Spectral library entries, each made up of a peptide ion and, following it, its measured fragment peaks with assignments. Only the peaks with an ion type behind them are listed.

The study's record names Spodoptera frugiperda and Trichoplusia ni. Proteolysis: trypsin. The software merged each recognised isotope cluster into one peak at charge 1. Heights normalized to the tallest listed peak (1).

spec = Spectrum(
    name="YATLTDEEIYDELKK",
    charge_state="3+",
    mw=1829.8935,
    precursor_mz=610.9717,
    moz=[129.1026, 130.0863, 136.0760, 147.1133, 173.0926, 187.1445, 197.1290, 207.1131, 215.1392, 217.0821, 235.1081, 242.1871, 245.0769, 275.2080, 279.0992, 318.1449, 336.1560, 346.1259, 374.1223, 388.2914, 408.1414, 454.7593, 475.1663, 517.3352, 521.2227, 632.3655, 641.3201, 739.3757, 776.3492, 795.4267, 905.3909, 908.5102, 1037.5524, 1148.5905, 1166.5974, 1281.6246, 1364.6649, 1382.6714, 1495.7555, 1578.7920, 1596.8058, 1649.8431, 1667.8427],
    rel=[0.101, 0.030, 0.920, 0.069, 0.028, 0.362, 0.052, 0.555, 0.168, 0.089, 0.247, 0.033, 0.059, 0.105, 0.040, 0.056, 0.081, 0.064, 0.039, 0.070, 0.098, 0.029, 0.078, 0.129, 0.055, 0.247, 0.045, 0.037, 0.042, 0.827, 0.128, 0.375, 0.282, 0.067, 0.233, 0.344, 0.128, 1.000, 0.132, 0.085, 0.224, 0.082, 0.056],
    annotation=["y1-H2O", "y1-NH3", "imm Y", "y1", "int(AT)", "int(TL-CO)", "int(TL-H2O)", "a2", "int(TL)", "int(TD)", "b2", "int(LK)", "int(DE)", "y2", "int(YD)", "b3-H2O", "b3", "int(TDE)", "int(DEE)", "y3", "int(YDE)", "y7++", "int(TDEE)", "y4", "int(EIYD)", "y5", "y10++", "y12-H2O++", "b7-H2O", "y6", "b8-H2O", "y7", "y8", "y9-H2O", "y9", "y10", "y11-H2O", "y11", "y12", "y13-H2O", "y13", "y14-H2O", "y14"]
)
Confidence: 99%